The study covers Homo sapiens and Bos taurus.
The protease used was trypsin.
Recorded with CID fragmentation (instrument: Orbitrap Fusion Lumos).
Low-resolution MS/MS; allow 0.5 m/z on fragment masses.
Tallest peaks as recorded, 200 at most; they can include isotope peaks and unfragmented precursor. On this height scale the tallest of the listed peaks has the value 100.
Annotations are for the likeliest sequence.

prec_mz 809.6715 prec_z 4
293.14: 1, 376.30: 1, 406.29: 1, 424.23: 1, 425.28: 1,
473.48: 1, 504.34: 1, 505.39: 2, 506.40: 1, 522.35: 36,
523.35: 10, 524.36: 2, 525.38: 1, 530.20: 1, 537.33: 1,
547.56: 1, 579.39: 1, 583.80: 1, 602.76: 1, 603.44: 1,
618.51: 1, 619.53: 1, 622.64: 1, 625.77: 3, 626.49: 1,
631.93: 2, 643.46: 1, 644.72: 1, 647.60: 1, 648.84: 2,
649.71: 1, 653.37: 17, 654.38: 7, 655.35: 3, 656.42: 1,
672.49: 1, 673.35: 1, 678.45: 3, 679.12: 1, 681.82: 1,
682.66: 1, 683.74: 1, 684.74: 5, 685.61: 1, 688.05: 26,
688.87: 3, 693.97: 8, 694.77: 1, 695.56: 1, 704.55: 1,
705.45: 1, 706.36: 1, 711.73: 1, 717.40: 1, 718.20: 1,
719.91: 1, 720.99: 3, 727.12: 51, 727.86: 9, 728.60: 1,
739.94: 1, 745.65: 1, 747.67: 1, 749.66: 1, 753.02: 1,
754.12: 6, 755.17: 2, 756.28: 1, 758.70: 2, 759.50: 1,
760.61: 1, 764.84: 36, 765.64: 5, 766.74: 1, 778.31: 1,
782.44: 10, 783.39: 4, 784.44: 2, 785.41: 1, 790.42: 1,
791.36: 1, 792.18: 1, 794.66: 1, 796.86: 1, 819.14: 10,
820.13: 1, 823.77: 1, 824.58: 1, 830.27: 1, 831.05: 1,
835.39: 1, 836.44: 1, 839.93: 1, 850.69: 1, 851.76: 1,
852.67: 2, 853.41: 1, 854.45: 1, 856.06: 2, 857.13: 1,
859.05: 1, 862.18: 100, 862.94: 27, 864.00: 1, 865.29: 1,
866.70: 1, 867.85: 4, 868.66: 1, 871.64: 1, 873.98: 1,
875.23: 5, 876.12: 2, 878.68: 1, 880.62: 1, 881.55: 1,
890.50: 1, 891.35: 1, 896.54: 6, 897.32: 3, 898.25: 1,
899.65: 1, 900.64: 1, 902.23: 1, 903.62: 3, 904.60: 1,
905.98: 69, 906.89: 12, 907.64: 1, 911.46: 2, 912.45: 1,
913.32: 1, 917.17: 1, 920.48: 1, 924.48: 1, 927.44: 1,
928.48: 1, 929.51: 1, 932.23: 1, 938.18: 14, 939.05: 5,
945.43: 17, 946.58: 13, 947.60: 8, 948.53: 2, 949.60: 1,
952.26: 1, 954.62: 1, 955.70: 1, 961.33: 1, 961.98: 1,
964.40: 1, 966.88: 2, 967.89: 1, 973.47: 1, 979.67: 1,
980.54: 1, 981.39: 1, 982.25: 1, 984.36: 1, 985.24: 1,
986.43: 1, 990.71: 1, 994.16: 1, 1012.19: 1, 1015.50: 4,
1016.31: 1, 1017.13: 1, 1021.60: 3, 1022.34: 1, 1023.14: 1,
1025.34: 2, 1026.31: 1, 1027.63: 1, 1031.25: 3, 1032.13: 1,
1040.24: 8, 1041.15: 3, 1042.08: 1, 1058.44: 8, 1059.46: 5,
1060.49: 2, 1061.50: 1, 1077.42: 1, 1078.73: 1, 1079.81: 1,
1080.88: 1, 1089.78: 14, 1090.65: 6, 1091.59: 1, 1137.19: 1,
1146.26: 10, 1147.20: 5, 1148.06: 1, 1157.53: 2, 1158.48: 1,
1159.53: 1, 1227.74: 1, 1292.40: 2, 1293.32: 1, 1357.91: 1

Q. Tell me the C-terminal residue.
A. Arginine, i.e. R.

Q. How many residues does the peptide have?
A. 25 residues long.

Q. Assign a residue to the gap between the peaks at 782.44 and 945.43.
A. Spacing 162.99 -> tyrosine (Y), residue mass 163.06.

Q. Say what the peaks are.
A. 522.35 y4 | 653.37 y5 | 782.44 y6 | 945.43 y7 | 1058.44 y8 | 1157.53 y9 | 754.12 b11++ | 875.23 b13++ | 903.62 b14++ | 1040.24 b16++ | 693.97 b16+++ | 1089.78 b17++ | 727.12 b17+++ | 1146.26 b18++ | 764.84 b18+++ | 819.14 b19+++ | 1292.40 b20++ | 862.18 b20+++ | 1031.25 b16-H2O++ | 688.05 b16-H2O+++ or b16-NH3+++ | 938.18 b15-H2O++ or b22+++ | 523.35 y4 isotope | 654.38 y5 isotope | 783.39 y6 isotope | 946.58 y7 isotope | 1059.46 y8 isotope | 1158.48 y9 isotope

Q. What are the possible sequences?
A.
1. (tmt)-FHLTEVHSLNVLEGSWVLYEMPSYR (prob. 90%)

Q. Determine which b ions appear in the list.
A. b11, b13, b14, b16, b17, b18, b19 and b20.

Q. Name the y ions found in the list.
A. y4, y5, y6, y7, y8 and y9.

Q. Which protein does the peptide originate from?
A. Gamma-crystallin B (CRYGB, P02526, Bos taurus), residues 117 to 141.

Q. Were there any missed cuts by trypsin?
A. None.